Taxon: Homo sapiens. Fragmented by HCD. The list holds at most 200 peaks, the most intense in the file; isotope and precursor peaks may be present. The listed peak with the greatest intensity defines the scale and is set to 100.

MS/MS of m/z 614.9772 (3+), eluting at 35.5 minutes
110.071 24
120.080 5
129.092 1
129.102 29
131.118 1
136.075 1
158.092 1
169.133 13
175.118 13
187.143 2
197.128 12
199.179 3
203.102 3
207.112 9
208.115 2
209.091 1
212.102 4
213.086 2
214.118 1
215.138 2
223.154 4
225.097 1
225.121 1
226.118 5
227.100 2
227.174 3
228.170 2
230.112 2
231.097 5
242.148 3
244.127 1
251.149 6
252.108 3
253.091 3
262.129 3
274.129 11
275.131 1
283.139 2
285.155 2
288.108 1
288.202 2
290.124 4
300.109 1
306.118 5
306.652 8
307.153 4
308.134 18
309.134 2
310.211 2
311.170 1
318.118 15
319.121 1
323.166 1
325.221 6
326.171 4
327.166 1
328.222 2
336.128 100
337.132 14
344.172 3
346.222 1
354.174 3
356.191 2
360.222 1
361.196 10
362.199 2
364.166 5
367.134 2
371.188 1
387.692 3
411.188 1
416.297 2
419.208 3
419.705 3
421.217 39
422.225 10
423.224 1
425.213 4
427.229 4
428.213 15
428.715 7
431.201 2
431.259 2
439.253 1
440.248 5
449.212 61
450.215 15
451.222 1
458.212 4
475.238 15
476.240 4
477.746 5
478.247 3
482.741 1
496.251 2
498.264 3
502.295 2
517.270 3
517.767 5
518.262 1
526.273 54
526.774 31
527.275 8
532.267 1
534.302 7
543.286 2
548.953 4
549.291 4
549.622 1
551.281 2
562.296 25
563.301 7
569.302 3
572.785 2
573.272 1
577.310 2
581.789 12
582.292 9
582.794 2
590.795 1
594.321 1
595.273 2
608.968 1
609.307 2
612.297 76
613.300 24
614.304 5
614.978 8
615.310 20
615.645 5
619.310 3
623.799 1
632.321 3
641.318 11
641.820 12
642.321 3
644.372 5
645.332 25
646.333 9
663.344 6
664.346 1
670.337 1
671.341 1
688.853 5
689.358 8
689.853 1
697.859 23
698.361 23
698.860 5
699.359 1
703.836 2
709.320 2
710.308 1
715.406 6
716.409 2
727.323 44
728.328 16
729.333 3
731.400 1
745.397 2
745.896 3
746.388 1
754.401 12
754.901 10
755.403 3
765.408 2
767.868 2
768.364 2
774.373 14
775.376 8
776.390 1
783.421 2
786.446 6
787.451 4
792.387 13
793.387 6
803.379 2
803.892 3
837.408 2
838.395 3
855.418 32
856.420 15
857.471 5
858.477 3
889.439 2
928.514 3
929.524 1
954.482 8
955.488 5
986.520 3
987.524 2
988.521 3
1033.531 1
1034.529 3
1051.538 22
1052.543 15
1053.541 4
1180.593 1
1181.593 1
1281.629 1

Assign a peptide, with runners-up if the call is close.
[-17.0265]-QSHLLTEPVKDHNWR (0.99)

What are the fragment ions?
110.071 Imm-H, 158.092 y1-NH3+, 169.133 internal PV-CO, 175.118 y1+, 187.143 internal LT-CO, 197.128 internal PV, 199.179 internal LL-CO, 203.102 internal TE-CO, 209.091 internal EP-H2O, 213.086 internal TE-H2O, 215.138 internal LT, 223.154 internal HL-CO, 225.097 internal SH, 227.100 internal EP, 227.174 internal LL, 228.170 internal VK, 231.097 internal TE, 244.127 internal KD, 251.149 internal HL, 252.108 internal HN, 253.091 internal DH, 306.652 y4++, 307.153 y4++ iso1, 308.134 a3+, 310.211 internal LLT-H2O, 318.118 b3-H2O+, 319.121 b3-H2O+ iso1, 323.166 b6-H2O++, 325.221 internal PVK, 326.171 internal EPV, 328.222 internal LLT, 336.128 b3+, 337.132 b3+ iso1, 344.172 y2-NH3+, 361.196 y2+, 362.199 y2+ iso1, 364.166 y5++, 367.134 internal DHN, 387.692 b7-H2O++, 419.208 y6-H2O++, 419.705 y6-H2O++ iso1, 421.217 a4+, 422.225 a4+ iso1, 423.224 a4+ iso2, 428.213 y6++, 428.715 y6++ iso1, 431.201 b4-H2O+, 440.248 internal PVKD, 449.212 b4+, 450.215 b4+ iso1, 451.222 b4+ iso2, 458.212 y3-NH3+, 475.238 y3+, 476.240 y3+ iso1, 477.746 y7++, 478.247 y7++ iso1, 517.270 y8-H2O++, 526.273 y8++, 526.774 y8++ iso1, 527.275 y8++ iso2, 534.302 a5+, 548.953 y13+++, 549.291 y13+++ iso1, 549.622 y13+++ iso2, 562.296 b5+, 563.301 b5+ iso1, 577.310 internal PVKDH, 581.789 y9-H2O++, 582.292 y9-H2O++ iso1, 582.794 y9-H2O++ iso2, 590.795 y9++, 595.273 y4-NH3+, 608.968 parent-H2O+++, 609.307 parent-NH3+++, 612.297 y4+, 613.300 y4+ iso1, 614.304 y4+ iso2, 614.978 parent+++, 641.318 y10++, 641.820 y10++ iso1, 642.321 y10++ iso2, 645.332 b6-H2O+, 646.333 b6-H2O+ iso1, 663.344 b6+, 664.346 b6+ iso1, 688.853 y11-H2O++, 697.859 y11++, 698.361 y11++ iso1, 698.860 y11++ iso2, 699.359 y11++ iso3, 709.320 y5-H2O+, 727.323 y5+, 728.328 y5+ iso1, 729.333 y5+ iso2, 745.397 y12-H2O++, 745.896 y12-H2O++ iso1, 754.401 y12++, 754.901 y12++ iso1, 755.403 y12++ iso2, 774.373 b7-H2O+, 775.376 b7-H2O+ iso1, 792.387 b7+, 793.387 b7+ iso1, 837.408 y6-H2O+, 838.395 y6-NH3+, 855.418 y6+, 856.420 y6+ iso1, 889.439 b8+, 954.482 y7+, 955.488 y7+ iso1, 1033.531 y8-H2O+, 1051.538 y8+, 1052.543 y8+ iso1, 1053.541 y8+ iso2, 1281.629 y10+